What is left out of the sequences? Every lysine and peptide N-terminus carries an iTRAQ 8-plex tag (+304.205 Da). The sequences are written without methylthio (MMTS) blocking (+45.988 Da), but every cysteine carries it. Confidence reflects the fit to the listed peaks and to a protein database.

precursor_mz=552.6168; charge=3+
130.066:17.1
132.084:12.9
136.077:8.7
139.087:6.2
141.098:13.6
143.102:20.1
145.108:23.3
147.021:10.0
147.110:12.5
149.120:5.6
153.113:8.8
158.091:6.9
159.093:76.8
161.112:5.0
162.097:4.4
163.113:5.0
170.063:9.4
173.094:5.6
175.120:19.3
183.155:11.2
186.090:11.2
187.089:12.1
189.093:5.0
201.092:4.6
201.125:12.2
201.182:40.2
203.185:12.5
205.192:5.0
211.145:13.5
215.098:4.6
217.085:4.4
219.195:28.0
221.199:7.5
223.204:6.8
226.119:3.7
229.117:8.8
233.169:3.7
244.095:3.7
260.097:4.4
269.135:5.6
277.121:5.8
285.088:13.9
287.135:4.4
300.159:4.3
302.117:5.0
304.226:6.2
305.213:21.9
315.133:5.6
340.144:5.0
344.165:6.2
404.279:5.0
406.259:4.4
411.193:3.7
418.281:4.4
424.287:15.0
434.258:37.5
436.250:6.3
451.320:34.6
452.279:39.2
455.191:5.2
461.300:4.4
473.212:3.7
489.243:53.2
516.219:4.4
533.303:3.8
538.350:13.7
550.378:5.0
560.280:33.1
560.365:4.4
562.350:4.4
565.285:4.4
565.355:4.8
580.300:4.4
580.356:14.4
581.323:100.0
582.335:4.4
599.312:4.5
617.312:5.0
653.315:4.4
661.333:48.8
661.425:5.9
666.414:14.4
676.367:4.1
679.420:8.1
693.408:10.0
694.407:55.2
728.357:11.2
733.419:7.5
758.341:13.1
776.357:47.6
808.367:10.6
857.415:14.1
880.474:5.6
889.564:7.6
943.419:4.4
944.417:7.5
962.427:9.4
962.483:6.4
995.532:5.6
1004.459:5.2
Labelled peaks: y1 = 175.120; y4 = 489.243; y5 = 560.280; y6 = 661.333; y7 = 776.357; y8 = 962.427; b1 = 452.279; b2 = 581.323; b3 = 694.407; b4 = 880.474; b5 = 995.532; y1-NH3 = 158.091; y2-NH3 = 287.135; y7-H2O = 758.341; y8-H2O = 944.417; y8-NH3++ = 473.212; a1 = 424.287; a3 = 666.414; int. TA = 173.094; int. GQE = 315.133; imm. W = 159.093; tag ion = 305.213
Leading candidate: FEIWDTAGQER - 99%
PTMs: only the fixed ones
Calculated monoisotopic mass: 1654.8258 Da
Precursor error: +1.7 ppm
Bond coverage: 8 of 10
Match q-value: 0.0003
Order not shown by the fragments: G8-E10

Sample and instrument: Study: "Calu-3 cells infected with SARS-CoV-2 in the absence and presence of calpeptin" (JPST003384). Sample from Homo sapiens. Sample conditions: strain: Calu-3; material: cells. Enzymatic digestion was performed using trypsin. MS/MS acquired on TripleTOF 5600.